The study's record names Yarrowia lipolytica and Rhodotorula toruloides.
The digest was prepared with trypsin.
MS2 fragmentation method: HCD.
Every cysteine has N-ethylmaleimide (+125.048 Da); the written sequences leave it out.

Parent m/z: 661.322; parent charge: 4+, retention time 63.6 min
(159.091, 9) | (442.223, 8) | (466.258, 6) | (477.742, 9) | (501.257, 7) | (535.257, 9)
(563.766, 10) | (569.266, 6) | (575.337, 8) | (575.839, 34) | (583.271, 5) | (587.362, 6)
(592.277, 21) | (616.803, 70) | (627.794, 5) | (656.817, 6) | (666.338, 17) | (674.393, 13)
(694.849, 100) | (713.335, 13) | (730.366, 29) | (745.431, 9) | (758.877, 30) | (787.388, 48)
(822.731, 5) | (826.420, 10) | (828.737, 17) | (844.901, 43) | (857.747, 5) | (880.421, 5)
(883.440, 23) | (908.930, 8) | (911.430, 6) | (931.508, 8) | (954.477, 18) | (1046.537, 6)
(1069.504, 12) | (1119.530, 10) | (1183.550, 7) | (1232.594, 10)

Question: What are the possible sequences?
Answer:
  ASWRPDLGADGGAGVGEDWASGLGGRK [99%]

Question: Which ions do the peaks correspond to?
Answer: [(587.36, "y6"), (674.39, "y7"), (745.43, "y8"), (931.51, "y9"), (466.26, "y9²⁺"), (1046.54, "y10"), (1232.59, "y12"), (616.80, "y12²⁺"), (666.34, "y13²⁺"), (694.85, "y14²⁺"), (730.37, "y15²⁺"), (758.88, "y16²⁺"), (787.39, "y17²⁺"), (844.90, "y18²⁺"), (880.42, "y19²⁺"), (908.93, "y20²⁺"), (828.74, "y25³⁺"), (857.75, "y26³⁺"), (501.26, "b4"), (713.34, "b6"), (826.42, "b7"), (883.44, "b8"), (442.22, "b8²⁺"), (954.48, "b9"), (477.74, "b9²⁺"), (1069.50, "b10"), (535.26, "b10²⁺"), (563.77, "b11²⁺"), (1183.55, "b12"), (592.28, "b12²⁺"), (627.79, "b13²⁺"), (583.27, "b12-H2O²⁺"), (656.82, "parent-H2O⁴⁺"), (159.09, "imm. W")]

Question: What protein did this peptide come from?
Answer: Translation initiation factor eIF2B subunit gamma (FGENESH: predicted gene_3.120, A0A0K3CAC8, Rhodotorula toruloides), residues 369 to 395.